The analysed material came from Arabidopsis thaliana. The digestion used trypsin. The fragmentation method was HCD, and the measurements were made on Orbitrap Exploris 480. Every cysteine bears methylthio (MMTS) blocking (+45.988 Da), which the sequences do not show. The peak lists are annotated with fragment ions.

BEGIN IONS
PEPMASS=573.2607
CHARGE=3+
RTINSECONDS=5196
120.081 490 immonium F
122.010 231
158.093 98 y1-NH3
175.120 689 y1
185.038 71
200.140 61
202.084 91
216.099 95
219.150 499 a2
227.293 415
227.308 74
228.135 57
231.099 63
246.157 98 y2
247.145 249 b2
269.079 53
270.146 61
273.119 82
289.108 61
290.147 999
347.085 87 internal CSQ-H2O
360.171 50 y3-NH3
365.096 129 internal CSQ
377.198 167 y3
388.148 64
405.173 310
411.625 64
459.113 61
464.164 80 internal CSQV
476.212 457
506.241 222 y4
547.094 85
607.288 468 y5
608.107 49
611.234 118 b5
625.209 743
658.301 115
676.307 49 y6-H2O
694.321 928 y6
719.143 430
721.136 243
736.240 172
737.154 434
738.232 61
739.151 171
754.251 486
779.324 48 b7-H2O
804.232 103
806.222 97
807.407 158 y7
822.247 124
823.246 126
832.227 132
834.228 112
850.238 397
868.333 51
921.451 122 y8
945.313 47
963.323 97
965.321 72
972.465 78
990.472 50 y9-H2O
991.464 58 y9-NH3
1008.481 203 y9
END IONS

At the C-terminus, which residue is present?
R, that is, arginine.

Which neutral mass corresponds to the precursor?
Neutral mass: 1716.760 Da; formula: (m/z − 1.00728) × 3.

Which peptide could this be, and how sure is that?
VFCSQVSNLSTEMAR [99%]

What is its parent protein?
Enhancer of mRNA-decapping protein 4 (VCS, Q9LTT8), residues 821 to 835; number of other genes with the same peptide: 3.